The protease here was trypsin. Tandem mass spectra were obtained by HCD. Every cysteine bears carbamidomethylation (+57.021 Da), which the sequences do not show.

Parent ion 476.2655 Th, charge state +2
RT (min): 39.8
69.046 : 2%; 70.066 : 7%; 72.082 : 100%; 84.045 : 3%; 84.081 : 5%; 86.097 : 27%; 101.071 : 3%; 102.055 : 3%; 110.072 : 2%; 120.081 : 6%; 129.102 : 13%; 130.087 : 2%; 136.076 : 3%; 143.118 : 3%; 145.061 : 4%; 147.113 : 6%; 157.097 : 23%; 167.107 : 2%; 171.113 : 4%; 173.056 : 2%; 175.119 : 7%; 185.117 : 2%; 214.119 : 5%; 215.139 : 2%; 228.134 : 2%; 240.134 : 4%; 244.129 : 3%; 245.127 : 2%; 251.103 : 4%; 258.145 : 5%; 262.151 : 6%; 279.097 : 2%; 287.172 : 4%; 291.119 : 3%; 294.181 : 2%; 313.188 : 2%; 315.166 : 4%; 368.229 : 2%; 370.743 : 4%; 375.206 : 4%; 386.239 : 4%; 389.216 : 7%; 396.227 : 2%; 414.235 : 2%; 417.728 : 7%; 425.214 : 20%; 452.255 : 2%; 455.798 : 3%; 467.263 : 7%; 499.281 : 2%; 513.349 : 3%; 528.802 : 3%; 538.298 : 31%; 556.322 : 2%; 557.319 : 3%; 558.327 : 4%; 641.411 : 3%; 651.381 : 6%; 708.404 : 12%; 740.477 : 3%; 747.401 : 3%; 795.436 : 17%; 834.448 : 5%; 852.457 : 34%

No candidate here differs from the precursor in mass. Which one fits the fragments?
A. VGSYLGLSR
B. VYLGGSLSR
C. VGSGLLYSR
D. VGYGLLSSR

C = VGSGLLYSR. Matched b and y ions stand at 7 for A, 3 for B, 11 for C and 5 for D.

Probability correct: 99%
Annotation: {"72.082": "V immonium", "86.097": "L/I immonium", "129.102": "a2", "136.076": "Y immonium", "143.118": "internal-GL-CO", "145.061": "internal-GS", "157.097": "b2", "171.113": "internal-GL", "175.119": "y1", "240.134": "internal-SGL-H2O", "244.129": "b3", "245.127": "y2-NH3", "251.103": "internal-YS", "258.145": "internal-SGL", "262.151": "y2", "315.166": "internal-GSGL", "386.239": "a5", "389.216": "y7-H2O^2", "396.227": "b5-H2O", "414.235": "b5", "417.728": "y8-H2O^2", "425.214": "y3", "467.263": "prec-H2O^2", "538.298": "y4", "651.381": "y5", "708.404": "y6", "795.436": "y7", "834.448": "y8-H2O", "852.457": "y8"}